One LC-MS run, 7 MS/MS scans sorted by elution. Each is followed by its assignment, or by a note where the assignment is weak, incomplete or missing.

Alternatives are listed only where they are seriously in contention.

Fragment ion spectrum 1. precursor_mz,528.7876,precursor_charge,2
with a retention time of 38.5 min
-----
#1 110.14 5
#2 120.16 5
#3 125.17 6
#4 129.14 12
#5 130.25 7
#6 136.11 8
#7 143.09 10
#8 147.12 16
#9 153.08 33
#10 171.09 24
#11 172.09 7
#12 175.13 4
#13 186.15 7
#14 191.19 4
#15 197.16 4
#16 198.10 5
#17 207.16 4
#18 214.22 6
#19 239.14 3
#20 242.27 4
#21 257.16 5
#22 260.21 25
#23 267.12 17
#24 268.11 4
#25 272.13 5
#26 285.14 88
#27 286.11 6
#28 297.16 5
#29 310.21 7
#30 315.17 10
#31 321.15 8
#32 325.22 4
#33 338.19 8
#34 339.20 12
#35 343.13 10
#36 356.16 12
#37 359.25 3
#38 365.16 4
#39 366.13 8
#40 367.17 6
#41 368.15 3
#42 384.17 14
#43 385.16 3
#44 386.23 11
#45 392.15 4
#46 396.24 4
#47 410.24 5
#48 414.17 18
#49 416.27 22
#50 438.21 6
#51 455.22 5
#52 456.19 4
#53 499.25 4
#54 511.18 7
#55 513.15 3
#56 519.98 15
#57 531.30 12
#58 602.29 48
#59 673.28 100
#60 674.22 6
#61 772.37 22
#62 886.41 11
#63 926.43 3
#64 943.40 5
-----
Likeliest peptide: [+42.0106]-AGNVAADGVIK [0.70]
Fragment matches: 147.12 [y(1) +K] | 260.21 [y(2) +I] | 359.25 [y(3) +V] | 416.27 [y(4) +G] | 531.30 [y(5) +D] | 602.29 [y(6) +A] | 673.28 [y(7) +A] | 772.37 [y(8) +V] | 886.41 [y(9) +N] | 171.09 [b(2) +[+42.0106]-AG] | 285.14 [b(3) +N] | 384.17 [b(4) +V] | 455.22 [b(5) +A] | 129.14 [y(1)-H2O] | 242.27 [y(2)-H2O] | 926.43 [y(10)-NH3] | 153.08 [b(2)-H2O] | 267.12 [b(3)-H2O] | 366.13 [b(4)-H2O] | 438.21 [b(5)-NH3] | 143.09 [a(2)] | 356.16 [a(4)] | 519.98 [precursor-H2O(2+)] | 385.16 [b(4) M+1] | 674.22 [y(7) M+1]

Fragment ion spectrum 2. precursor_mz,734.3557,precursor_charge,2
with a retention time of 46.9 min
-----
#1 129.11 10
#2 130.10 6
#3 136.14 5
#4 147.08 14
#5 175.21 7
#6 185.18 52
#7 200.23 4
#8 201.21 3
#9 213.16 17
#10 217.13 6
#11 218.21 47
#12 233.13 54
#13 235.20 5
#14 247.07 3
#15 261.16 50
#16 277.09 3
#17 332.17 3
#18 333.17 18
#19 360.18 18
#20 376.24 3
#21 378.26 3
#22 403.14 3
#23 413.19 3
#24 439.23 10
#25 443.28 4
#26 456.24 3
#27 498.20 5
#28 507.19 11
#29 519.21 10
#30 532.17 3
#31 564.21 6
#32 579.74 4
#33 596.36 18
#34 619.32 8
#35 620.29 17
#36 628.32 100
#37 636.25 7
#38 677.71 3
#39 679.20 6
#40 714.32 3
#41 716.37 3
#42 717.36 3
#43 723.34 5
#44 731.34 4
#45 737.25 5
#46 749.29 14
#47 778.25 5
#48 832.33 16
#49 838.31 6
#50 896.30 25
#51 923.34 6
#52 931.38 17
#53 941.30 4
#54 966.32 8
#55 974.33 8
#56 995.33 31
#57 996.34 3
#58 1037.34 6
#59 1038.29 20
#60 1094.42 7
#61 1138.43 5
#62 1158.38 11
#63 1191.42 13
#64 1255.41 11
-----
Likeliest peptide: IVPYVM[+15.9949]ETGEN[+0.9840]AK [0.99]
Fragment matches: 147.08 [y(1) +K] | 218.21 [y(2) +A] | 333.17 [y(3) +N[+0.9840]] | 519.21 [y(5) +GE] | 620.29 [y(6) +T] | 749.29 [y(7) +E] | 896.30 [y(8) +M[+15.9949]] | 995.33 [y(9) +V] | 498.20 [y(9)(2+)] | 1158.38 [y(10) +Y] | 579.74 [y(10)(2+)] | 1255.41 [y(11) +P] | 628.32 [y(11)(2+)] | 677.71 [y(12)(2+) +V] | 213.16 [b(2) +IV] | 129.11 [y(1)-H2O] | 731.34 [y(7)-H2O] | 619.32 [y(11)-H2O(2+)] | 456.24 [b(4)-NH3] | 931.38 [b(8)-H2O] | 185.18 [a(2)] | 136.14 [imm Y] | 996.34 [y(9) M+1]

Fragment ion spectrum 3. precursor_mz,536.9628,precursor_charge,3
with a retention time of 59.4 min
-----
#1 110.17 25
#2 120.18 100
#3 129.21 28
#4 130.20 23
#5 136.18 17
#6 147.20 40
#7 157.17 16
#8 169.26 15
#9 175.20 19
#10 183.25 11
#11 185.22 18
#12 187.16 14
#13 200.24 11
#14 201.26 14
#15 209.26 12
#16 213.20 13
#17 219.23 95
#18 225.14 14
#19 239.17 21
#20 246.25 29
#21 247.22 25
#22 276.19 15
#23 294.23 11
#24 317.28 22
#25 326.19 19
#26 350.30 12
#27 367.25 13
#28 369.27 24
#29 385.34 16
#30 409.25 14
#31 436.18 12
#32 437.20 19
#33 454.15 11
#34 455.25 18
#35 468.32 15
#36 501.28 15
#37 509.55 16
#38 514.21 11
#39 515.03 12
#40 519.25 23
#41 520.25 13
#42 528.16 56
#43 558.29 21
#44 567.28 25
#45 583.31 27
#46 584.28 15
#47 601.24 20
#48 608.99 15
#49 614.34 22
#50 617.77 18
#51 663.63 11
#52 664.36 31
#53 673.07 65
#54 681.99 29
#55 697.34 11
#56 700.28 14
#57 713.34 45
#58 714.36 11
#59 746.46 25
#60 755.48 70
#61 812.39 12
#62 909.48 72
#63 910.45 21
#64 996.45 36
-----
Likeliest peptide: VFQTHSPVVD[-18.0106]SIAVK [0.65]; or VFQTHSPVVDS[-18.0106]IAVK [0.20]
Fragment matches for the leading candidate: 147.20 [y(1) +K] | 246.25 [y(2) +V] | 317.28 [y(3) +A] | 614.34 [y(6) +D[-18.0106]SI] | 713.34 [y(7) +V] | 812.39 [y(8) +V] | 909.48 [y(9) +P] | 996.45 [y(10) +S] | 567.28 [y(11)(2+) +H] | 617.77 [y(12)(2+) +T] | 681.99 [y(13)(2+) +Q] | 755.48 [y(14)(2+) +F] | 700.28 [b(6)] | 129.21 [y(1)-H2O] | 219.23 [a(2)] | 455.25 [y(9)(2+) or y(13)(3+)] | 110.17 [imm H] | 120.18 [imm F] | 714.36 [y(7) M+1] | 910.45 [y(9) M+1]

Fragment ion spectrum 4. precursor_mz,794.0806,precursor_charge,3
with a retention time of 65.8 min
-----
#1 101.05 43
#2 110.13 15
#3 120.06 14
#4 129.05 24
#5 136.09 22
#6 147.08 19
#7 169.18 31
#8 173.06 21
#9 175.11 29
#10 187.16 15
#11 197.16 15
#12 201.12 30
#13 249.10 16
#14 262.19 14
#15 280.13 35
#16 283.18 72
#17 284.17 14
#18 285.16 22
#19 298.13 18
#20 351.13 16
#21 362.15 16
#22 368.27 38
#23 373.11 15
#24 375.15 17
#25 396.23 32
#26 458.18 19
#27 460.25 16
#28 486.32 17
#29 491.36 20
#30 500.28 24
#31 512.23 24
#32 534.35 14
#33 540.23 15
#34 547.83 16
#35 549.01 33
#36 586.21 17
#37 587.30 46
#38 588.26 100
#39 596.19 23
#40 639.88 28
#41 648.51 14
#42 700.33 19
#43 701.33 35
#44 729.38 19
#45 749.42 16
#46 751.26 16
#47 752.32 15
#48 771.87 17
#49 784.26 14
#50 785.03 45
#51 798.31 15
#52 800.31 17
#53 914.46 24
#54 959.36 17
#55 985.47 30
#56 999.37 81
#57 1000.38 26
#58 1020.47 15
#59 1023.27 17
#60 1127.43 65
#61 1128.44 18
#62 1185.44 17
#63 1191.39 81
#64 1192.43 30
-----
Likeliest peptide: SQTVHFQGNPVTVANVIPQ[+0.9840]AGSK [0.95]
Fragment matches: 147.08 [y(1) +K] | 362.15 [y(4) +AGS] | 588.26 [y(6) +PQ[+0.9840]] | 701.33 [y(7) +I] | 914.46 [y(9) +NV] | 985.47 [y(10) +A] | 700.33 [b(6)] | 999.37 [b(9) +QGN] | 500.28 [b(9)(2+)] | 549.01 [b(10)(2+) +P] | 129.05 [y(1)-H2O] | 639.88 [b(12)-H2O(2+)] | 351.13 [y(7)(2+) or b(6)(2+)] | 800.31 [y(8) or a(7)] | 110.13 [imm H] | 120.06 [imm F] | 1000.38 [b(9) M+1]

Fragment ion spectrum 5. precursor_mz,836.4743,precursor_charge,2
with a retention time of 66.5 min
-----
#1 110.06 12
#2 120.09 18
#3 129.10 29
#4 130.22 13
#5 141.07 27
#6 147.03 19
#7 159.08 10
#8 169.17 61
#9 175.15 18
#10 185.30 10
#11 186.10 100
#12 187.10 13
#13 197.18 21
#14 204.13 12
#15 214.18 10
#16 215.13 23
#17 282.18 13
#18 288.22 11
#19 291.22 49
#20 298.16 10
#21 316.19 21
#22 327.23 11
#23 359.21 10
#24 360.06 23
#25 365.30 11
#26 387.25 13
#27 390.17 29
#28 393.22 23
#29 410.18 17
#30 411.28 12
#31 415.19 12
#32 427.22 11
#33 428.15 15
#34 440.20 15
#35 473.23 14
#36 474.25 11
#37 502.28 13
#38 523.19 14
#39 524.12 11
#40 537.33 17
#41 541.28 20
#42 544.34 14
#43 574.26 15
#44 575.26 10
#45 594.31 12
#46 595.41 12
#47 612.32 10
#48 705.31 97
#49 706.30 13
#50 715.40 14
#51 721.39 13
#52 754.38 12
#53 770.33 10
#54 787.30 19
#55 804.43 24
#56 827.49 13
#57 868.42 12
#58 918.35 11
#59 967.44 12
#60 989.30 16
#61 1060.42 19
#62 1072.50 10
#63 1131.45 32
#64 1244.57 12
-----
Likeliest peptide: EIK[+57.0215]IAAANVPAFVSGK [0.60]; or [+57.0215]-EIKIAAANVPAFVSGK [0.10]
Fragment matches for the leading candidate: 147.03 [y(1) +K] | 204.13 [y(2) +G] | 291.22 [y(3) +S] | 390.17 [y(4) +V] | 537.33 [y(5) +F] | 705.31 [y(7) +PA] | 804.43 [y(8) +V] | 918.35 [y(9) +N] | 1060.42 [y(11) +AA] | 1131.45 [y(12) +A] | 1244.57 [y(13) +I] | 715.40 [y(14)(2+) +K[+57.0215]] | 428.15 [b(3) +EIK[+57.0215]] | 541.28 [b(4) +I] | 612.32 [b(5) +A] | 754.38 [b(7) +AA] | 868.42 [b(8) +N] | 967.44 [b(9) +V] | 129.10 [y(1)-H2O] | 186.10 [y(2)-H2O] | 410.18 [b(3)-H2O] | 523.19 [b(4)-H2O] | 594.31 [b(5)-H2O] | 215.13 [a(2)] | 827.49 [precursor-H2O(2+)] | 120.09 [imm F] | 706.30 [y(7) M+1]

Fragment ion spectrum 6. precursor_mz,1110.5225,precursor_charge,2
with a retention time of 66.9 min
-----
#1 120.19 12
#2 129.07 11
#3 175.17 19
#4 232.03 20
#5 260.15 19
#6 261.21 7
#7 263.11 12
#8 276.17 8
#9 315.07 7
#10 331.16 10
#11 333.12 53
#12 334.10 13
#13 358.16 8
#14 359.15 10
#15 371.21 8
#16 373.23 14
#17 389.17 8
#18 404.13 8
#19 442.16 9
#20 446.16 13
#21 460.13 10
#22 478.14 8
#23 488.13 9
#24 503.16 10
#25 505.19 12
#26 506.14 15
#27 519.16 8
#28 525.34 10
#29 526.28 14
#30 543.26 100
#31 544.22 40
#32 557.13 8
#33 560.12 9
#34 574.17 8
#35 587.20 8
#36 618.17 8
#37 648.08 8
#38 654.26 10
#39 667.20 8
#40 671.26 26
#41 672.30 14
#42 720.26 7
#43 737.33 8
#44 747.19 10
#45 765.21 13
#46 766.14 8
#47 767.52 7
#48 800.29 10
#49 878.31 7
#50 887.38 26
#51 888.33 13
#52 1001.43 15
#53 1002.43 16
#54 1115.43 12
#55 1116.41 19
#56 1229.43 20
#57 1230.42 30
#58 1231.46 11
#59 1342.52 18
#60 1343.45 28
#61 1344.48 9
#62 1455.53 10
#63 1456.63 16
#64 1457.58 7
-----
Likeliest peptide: FDGN[+0.9840]AC[+57.0215]VILNNNSEQPIGTR [0.80]
Fragment matches: 175.17 [y(1) +R] | 276.17 [y(2) +T] | 333.12 [y(3) +G] | 446.16 [y(4) +I] | 543.26 [y(5) +P] | 671.26 [y(6) +Q] | 800.29 [y(7) +E] | 887.38 [y(8) +S] | 1001.43 [y(9) +N] | 1115.43 [y(10) +N] | 1229.43 [y(11) +N] | 1342.52 [y(12) +L] | 263.11 [b(2) +FD] | 506.14 [b(5) +GN[+0.9840]A] | 765.21 [b(7) +C[+57.0215]V] | 878.31 [b(8) +I] | 315.07 [y(3)-H2O] | 525.34 [y(5)-H2O] | 526.28 [y(5)-NH3] | 654.26 [y(6)-NH3] | 488.13 [b(5)-H2O] | 648.08 [b(6)-H2O] | 747.19 [b(7)-H2O] | 478.14 [a(5)] | 737.33 [a(7)] | 544.22 [y(5) M+1] | 672.30 [y(6) M+1] | 766.14 [b(7) M+1] | 888.33 [y(8) M+1]

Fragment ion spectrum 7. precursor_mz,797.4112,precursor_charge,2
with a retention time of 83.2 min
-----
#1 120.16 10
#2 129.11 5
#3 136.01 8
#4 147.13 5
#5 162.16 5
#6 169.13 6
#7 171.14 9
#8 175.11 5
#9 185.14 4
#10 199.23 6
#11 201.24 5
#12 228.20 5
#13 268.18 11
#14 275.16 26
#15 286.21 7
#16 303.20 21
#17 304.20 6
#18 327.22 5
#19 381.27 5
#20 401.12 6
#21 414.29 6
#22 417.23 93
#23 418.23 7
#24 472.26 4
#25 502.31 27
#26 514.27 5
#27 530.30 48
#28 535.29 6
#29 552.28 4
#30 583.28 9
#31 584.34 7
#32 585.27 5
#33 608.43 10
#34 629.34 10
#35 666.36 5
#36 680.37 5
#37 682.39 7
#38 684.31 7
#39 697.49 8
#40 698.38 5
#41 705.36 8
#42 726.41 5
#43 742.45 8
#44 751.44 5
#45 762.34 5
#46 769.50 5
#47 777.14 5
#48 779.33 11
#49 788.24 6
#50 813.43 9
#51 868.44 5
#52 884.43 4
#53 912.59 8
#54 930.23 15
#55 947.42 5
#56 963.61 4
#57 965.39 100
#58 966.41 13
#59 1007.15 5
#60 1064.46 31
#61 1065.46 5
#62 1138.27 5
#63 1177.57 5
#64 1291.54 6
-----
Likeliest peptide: [+26.0157]-LYNIVPYGIDESGK [0.85]
Fragment matches: 147.13 [y(1) +K] | 535.29 [y(5)] | 705.36 [y(7) +GI] | 868.44 [y(8) +Y] | 965.39 [y(9) +P] | 1064.46 [y(10) +V] | 1177.57 [y(11) +I] | 303.20 [b(2) +[+26.0157]-LY] | 417.23 [b(3) +N] | 530.30 [b(4) +I] | 629.34 [b(5) +V] | 726.41 [b(6) +P] | 129.11 [y(1)-H2O] | 947.42 [y(9)-H2O] | 275.16 [a(2)] | 502.31 [a(4)] | 136.01 [imm Y] | 418.23 [b(3) M+1] | 966.41 [y(9) M+1] | 1065.46 [y(10) M+1]

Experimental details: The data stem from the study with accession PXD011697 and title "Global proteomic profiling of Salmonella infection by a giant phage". Sample: Salmonella phage SPN3US. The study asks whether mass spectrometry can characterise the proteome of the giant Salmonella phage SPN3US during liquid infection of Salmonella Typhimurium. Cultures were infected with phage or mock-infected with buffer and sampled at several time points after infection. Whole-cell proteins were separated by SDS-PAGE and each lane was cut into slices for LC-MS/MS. Conditions of this sample: material: cells; medium: M9CA medium with glucose. Proteins were subjected to digestion with trypsin. MS/MS acquired on Orbitrap Fusion Lumos. Low-resolution MS/MS; allow 0.5 m/z on fragment masses.